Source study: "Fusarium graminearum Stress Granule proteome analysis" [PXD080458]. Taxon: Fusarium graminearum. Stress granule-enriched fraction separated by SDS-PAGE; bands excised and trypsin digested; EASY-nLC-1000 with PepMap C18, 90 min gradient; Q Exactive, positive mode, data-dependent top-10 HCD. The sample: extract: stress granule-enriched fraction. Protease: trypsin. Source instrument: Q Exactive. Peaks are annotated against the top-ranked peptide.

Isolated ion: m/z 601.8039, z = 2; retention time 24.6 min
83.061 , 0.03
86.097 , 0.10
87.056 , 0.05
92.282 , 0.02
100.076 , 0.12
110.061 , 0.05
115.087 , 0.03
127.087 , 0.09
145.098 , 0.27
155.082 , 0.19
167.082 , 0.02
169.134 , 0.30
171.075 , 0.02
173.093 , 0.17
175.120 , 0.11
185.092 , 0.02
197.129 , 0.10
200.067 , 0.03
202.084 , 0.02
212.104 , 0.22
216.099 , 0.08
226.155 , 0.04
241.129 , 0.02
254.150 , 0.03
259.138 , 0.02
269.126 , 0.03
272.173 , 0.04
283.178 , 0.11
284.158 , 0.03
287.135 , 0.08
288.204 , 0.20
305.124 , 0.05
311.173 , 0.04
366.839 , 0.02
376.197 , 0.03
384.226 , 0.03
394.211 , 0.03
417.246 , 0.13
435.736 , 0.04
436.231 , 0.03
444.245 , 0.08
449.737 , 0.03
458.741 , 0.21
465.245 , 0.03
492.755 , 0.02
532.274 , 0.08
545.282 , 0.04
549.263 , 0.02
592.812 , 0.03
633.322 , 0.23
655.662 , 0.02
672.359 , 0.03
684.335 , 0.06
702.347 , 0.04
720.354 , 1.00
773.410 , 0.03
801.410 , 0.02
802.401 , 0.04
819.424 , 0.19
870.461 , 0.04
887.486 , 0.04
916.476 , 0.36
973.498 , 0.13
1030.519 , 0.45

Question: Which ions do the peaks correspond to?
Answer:
y1: 175.12
y2: 288.20
y3: 417.25
y4: 532.27
y5: 633.32
y6: 720.35
y7: 819.42
y8: 916.48
y8^2: 458.74
y9: 973.50
y10: 1030.52
b2: 173.09
b4: 287.14
y6-18: 702.35
y7-18: 801.41
y7-17: 802.40
y8-18^2: 449.74
b2-18: 155.08
b3-18: 212.10
b4-18: 269.13
b6-18: 465.25
a2: 145.10
int. PV-28: 169.13
int. PV: 197.13
int. TGG: 216.10
int. GPV: 254.15
int. GGPV: 311.17
imm(L/I): 86.10

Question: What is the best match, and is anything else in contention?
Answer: ATGGPVSTDEIR - 99%

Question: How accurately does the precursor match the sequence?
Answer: Compared with the calculated m/z (601.8042), the error amounts to -0.5 ppm.